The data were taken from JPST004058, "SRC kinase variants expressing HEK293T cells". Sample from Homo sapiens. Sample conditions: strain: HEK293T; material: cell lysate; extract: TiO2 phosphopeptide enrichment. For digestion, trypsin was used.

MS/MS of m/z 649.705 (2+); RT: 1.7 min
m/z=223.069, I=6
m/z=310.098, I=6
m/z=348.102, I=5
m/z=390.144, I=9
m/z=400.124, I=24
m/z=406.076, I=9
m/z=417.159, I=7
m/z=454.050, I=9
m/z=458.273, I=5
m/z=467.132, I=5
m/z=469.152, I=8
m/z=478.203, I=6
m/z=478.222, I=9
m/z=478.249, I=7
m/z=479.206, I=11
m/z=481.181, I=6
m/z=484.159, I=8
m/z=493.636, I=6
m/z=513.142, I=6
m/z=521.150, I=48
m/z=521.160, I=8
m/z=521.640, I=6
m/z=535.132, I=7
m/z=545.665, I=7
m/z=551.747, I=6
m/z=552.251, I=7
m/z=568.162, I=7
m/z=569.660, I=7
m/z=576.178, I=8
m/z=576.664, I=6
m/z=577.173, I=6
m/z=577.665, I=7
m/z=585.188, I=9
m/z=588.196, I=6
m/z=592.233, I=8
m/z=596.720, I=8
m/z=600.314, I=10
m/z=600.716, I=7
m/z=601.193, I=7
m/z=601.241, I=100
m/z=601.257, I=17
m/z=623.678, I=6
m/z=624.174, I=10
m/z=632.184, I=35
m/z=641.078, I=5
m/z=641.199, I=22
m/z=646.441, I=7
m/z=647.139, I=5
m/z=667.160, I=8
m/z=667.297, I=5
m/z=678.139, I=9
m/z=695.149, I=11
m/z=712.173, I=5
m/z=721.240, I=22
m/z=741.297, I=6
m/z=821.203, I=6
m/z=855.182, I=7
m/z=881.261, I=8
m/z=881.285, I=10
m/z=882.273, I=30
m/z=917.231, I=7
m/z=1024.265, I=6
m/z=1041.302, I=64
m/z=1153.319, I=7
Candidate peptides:
#1 EQC(+57.02)C(+57.02)Y(+79.97)NC(+57.02)GK: firm, 99%
Matched intensity: 33%; Bond coverage: 5 of 8; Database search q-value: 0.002; From protein: CCHC-type zinc finger nucleic acid binding protein (CNBP, P62633); Residues: 95-103; Order not fixed by the main ion series: N6-K9
Explained peaks: {"a_3": 390.14, "b_3-H2O": 400.12, "y_4": 478.20, "y_7^2+": 521.15, "y_8-NH3^2+": 576.66, "y_8^2+": 585.19, "prec-H3PO4^2+": 600.72, "prec-NH3^2+": 641.20, "internal-C(+57.02)C(+57.02)Y(+79.97)N": 678.14, "y_5": 721.24, "b_5": 821.20, "y_6": 881.26, "b_6-H2O": 917.23, "y_7-NH3": 1024.27, "y_7": 1041.30}